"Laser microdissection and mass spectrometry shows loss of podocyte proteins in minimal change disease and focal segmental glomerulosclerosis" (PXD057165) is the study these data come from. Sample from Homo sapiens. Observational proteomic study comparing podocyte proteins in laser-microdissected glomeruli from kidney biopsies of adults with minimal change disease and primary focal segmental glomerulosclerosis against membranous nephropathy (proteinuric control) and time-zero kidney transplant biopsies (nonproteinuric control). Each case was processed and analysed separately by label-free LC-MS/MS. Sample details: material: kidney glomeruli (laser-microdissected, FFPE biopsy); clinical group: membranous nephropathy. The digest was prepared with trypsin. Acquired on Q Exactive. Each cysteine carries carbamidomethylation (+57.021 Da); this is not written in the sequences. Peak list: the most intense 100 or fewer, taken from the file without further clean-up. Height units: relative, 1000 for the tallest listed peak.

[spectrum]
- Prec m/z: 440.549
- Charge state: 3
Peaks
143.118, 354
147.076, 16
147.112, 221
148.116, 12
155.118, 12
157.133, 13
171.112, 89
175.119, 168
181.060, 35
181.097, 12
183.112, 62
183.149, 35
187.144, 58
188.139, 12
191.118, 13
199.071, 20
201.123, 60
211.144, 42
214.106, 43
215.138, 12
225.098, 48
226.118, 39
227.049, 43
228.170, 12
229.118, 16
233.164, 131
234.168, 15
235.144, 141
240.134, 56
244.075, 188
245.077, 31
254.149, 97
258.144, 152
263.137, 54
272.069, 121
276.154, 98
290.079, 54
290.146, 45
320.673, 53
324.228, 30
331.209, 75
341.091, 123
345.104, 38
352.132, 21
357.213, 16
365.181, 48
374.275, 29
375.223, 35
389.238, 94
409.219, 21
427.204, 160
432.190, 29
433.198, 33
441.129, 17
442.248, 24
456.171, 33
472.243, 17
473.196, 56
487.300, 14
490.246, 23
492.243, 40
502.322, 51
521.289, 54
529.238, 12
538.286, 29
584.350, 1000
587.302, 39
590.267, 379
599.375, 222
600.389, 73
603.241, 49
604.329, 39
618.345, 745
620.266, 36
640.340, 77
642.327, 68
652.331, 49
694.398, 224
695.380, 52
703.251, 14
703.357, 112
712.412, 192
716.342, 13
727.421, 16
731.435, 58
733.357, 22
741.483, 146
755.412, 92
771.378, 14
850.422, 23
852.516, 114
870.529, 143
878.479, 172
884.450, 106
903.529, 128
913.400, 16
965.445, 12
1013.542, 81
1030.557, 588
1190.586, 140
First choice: ECCEK[Methyl]PLLEK
Conf.: probable, 90%
Mods: methylation on K5; Share of listed intensity explained: 25%; Backbone bonds with an ion: 9 of 9; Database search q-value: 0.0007; Measured neutral mass: 1318.625 Da
Annotation:
| m/z | ion |
|---|---|
| 147.11 | y1 |
| 148.12 | y1 iso1 |
| 258.14 | y2-H2O |
| 272.07 | b2-H2O |
| 276.15 | y2 |
| 290.08 | b2 |
| 324.23 | int(PLL) |
| 352.13 | b5-H2O++ |
| 389.24 | y3 |
| 432.19 | int(CEK[Methyl]) |
| 502.32 | y4 |
| 599.38 | y5 |
| 703.25 | b5-H2O |
| 741.48 | y6 |
| 852.52 | y7-H2O |
| 870.53 | y7 |
| 1030.56 | y8 |
| 1190.59 | y9 |